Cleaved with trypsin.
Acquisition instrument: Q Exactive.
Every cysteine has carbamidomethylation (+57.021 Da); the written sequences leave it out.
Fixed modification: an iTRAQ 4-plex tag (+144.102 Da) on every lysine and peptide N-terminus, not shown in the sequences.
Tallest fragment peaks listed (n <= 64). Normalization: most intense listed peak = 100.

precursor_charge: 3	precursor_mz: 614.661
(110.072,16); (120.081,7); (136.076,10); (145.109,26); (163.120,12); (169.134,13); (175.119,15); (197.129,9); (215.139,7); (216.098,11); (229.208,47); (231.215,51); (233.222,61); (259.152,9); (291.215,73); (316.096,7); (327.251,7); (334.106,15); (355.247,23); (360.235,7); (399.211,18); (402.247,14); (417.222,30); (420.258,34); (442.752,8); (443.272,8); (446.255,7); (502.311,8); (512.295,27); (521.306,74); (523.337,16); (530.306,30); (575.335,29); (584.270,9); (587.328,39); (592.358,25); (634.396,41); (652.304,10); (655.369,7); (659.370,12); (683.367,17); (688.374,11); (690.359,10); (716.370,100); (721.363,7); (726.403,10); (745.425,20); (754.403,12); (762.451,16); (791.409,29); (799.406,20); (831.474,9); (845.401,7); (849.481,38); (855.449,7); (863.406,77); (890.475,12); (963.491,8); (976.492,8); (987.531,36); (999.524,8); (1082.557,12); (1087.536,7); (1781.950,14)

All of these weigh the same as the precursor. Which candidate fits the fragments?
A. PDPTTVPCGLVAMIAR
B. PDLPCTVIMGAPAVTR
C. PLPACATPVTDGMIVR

It is C, PLPACATPVTDGMIVR. Count of matched b and y ions: 1 for A, 1 for B and 11 for C.

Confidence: 0.99
Peak labels:
cleaved tag 145.109
y1 175.119
a2 327.251
b2 355.247
b4 523.337
y5 575.335
a5 655.369
b5 683.367
y6 690.359
b6 754.403
y7 791.409
b7 855.449
y8 890.475
y9 987.531